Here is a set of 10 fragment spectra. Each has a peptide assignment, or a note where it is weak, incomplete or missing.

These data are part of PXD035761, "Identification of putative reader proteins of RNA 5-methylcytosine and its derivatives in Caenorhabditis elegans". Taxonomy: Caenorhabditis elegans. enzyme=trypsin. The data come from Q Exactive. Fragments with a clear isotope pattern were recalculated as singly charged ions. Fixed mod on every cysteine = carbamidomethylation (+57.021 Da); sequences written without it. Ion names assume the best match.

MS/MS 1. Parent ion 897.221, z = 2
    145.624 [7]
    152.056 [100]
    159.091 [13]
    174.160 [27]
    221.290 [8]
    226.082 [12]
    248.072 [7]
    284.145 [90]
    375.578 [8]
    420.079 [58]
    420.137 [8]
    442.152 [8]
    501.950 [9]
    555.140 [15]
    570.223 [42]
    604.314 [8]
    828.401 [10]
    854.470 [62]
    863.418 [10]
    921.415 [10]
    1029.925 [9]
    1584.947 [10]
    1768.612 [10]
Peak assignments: no ion series assigned
First choice: unknown

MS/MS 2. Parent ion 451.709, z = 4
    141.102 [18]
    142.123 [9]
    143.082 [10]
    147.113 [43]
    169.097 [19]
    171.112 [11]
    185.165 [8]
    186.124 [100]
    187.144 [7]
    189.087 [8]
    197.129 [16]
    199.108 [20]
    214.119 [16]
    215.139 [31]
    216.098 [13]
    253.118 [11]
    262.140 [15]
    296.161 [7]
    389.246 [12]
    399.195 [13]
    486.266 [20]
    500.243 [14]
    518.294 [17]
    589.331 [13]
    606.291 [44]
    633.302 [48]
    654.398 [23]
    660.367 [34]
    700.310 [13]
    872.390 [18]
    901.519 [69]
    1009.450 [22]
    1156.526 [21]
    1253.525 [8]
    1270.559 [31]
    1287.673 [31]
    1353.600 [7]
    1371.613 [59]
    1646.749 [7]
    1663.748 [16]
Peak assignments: [(147.113, "y1"), (216.098, "y3-NH3²⁺"), (262.140, "y2"), (606.291, "y9²⁺"), (633.302, "y5")]
First choice: LSM[Oxidation]ASSRMQYGQWDK
Posterior probability: 0.50

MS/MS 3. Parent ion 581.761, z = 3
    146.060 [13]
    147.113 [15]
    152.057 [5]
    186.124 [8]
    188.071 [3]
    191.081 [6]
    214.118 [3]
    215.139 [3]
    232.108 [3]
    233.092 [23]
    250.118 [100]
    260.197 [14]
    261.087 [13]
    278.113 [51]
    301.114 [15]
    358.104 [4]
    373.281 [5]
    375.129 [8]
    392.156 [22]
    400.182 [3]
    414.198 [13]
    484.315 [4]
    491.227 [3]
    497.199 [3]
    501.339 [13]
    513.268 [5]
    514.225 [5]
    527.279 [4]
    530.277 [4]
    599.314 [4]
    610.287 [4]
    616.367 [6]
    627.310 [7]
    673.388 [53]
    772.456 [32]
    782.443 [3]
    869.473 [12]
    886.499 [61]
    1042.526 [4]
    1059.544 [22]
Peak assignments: no ion series assigned
First choice: no reliable match

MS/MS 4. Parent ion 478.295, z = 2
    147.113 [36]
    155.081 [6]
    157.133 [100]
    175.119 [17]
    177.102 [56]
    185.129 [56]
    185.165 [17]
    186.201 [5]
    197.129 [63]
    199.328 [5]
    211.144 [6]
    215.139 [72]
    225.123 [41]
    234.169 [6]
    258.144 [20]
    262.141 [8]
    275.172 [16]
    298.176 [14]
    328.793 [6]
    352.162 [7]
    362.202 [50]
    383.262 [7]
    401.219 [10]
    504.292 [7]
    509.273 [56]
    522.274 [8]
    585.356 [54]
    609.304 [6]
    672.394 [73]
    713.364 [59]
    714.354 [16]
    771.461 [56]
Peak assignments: [(147.113, "y1"), (157.133, "a2"), (185.129, "b2"), (262.141, "y2"), (298.176, "internal SPL"), (585.356, "y5"), (672.394, "y6"), (771.461, "y7")]
First choice: ALVSPLLDK
Posterior probability: 0.85
Formula: C44H78N10O13

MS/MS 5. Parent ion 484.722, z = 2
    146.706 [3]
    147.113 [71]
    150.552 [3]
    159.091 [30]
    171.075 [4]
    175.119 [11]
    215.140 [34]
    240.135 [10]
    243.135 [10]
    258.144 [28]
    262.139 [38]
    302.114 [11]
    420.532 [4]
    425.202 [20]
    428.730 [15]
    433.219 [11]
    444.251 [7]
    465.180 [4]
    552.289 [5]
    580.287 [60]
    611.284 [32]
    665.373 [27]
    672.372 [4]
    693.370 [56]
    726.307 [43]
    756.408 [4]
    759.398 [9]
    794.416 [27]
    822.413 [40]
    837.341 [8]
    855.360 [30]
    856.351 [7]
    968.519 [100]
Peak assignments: no ion series assigned
First choice: unidentified

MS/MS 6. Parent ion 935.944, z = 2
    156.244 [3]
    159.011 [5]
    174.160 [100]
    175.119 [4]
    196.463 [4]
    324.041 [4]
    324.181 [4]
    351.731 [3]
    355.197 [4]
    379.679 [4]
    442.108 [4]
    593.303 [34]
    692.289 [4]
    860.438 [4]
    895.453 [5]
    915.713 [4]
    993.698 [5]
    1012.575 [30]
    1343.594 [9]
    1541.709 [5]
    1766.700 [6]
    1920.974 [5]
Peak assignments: no ion series assigned
First choice: none found

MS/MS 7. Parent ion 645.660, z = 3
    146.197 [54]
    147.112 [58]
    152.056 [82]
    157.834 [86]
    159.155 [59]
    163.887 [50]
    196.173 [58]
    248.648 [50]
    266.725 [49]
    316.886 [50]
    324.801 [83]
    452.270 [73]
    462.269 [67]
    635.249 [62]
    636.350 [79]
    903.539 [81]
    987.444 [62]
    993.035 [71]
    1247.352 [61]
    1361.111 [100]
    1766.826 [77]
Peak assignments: no ion series assigned
First choice: not identified

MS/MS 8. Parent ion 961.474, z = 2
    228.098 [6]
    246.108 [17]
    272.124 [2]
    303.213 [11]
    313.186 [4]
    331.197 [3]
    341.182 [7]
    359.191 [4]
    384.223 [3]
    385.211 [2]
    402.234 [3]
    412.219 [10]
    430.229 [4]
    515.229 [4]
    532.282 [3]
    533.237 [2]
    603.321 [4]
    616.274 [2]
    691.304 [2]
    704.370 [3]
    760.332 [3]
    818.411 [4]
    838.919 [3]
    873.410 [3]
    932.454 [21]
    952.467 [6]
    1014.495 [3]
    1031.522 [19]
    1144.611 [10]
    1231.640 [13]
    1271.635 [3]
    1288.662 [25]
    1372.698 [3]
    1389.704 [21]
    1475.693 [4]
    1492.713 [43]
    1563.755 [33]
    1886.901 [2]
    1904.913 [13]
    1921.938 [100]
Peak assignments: [(272.124, "b3"), (303.213, "y2"), (385.211, "b4"), (515.229, "b9-H2O²⁺"), (932.454, "b8"), (952.467, "parent-H2O²⁺"), (1921.938, "parent")]
First choice: DGVIRFEDDEQAMLRK
Posterior probability: 0.40

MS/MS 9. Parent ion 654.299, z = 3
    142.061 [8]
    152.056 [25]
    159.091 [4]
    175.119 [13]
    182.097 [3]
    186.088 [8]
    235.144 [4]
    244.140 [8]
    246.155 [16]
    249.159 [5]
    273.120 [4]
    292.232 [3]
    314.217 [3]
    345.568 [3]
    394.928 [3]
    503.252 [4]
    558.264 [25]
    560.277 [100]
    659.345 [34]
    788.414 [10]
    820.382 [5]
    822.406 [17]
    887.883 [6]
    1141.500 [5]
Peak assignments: no ion series assigned
First choice: no reliable match

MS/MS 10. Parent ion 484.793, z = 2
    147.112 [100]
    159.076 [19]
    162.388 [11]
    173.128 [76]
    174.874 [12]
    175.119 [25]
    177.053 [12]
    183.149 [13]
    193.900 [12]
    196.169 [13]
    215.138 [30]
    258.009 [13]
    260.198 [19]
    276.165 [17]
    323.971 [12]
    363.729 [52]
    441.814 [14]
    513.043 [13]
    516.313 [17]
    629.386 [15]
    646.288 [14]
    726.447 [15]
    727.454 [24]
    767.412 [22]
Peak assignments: [(147.112, "y1"), (215.138, "a2"), (260.198, "y2"), (363.729, "y7²⁺"), (516.313, "y5"), (629.386, "y6"), (726.447, "y7")]
First choice: ELPLAQGIK
Posterior probability: 0.85
Formula: C44H77N11O13